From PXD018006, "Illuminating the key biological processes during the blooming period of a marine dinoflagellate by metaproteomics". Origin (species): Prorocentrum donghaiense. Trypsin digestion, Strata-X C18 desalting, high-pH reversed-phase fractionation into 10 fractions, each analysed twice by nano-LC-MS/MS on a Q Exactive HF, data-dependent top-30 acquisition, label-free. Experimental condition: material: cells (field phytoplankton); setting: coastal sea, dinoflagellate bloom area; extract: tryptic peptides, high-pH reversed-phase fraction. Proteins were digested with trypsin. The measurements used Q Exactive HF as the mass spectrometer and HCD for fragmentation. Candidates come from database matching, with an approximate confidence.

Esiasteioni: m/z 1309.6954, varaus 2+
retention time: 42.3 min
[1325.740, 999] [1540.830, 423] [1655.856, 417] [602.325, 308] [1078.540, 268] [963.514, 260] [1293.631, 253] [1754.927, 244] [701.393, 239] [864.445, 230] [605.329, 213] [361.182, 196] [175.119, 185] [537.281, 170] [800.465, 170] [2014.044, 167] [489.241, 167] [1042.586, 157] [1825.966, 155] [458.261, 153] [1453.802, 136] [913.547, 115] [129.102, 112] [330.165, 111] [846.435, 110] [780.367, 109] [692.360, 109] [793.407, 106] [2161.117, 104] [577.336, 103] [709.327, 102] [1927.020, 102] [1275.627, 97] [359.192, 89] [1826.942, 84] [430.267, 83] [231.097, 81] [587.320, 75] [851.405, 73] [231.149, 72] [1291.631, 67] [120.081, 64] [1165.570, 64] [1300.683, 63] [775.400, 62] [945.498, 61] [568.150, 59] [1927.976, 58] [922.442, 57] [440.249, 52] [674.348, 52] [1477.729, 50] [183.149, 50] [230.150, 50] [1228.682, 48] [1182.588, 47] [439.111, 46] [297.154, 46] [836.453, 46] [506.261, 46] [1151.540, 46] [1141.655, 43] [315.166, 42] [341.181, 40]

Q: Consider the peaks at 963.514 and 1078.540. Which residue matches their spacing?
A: For a gap of 115.026, the match is aspartate (D), with residue mass 115.027.

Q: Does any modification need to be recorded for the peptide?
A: Modifications to report: none.

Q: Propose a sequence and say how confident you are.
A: KTEVFSTAVDSQPSVEIVVLQGER - very likely

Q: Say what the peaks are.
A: 120.081 F immonium, 175.119 y1, 230.150 b2, 231.097 internal TE, 330.165 internal TEV, 341.181 b3-H2O, 359.192 b3, 361.182 y3, 430.267 a4, 440.249 b4-H2O, 458.261 b4, 489.241 y4, 577.336 a5, 587.320 b5-H2O, 602.325 y5, 605.329 b5, 674.348 b6-H2O, 692.360 b6, 701.393 y6, 775.400 b7-H2O, 793.407 b7, 800.465 y7, 836.453 a8, 846.435 b8-H2O, 864.445 b8, 913.547 y8, 945.498 b9-H2O, 963.514 b9, 1042.586 y9, 1078.540 b10, 1141.655 y10, 1165.570 b11, 1228.682 y11, 1275.627 b12-H2O, 1293.631 b12, 1300.683 p-H2O^2+, 1325.740 y12, 1453.802 y13, 1540.830 y14, 1655.856 y15, 1754.927 y16, 1825.966 y17, 1927.020 y18, 2014.044 y19, 2161.117 y20

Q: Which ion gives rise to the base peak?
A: You are looking at y12 at m/z 1325.740, which corresponds to the last 12 residues (PSVEIVVLQGER), charge 1+.

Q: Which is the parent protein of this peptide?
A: Uncharacterized protein (PCOR1329_LOCUS51729, A0ABN9UVS5, Prorocentrum cordatum), residues 1045 to 1068 (not unique: other genes encoding it, 3).

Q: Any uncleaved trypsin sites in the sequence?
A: The sequence shows 1: after K1.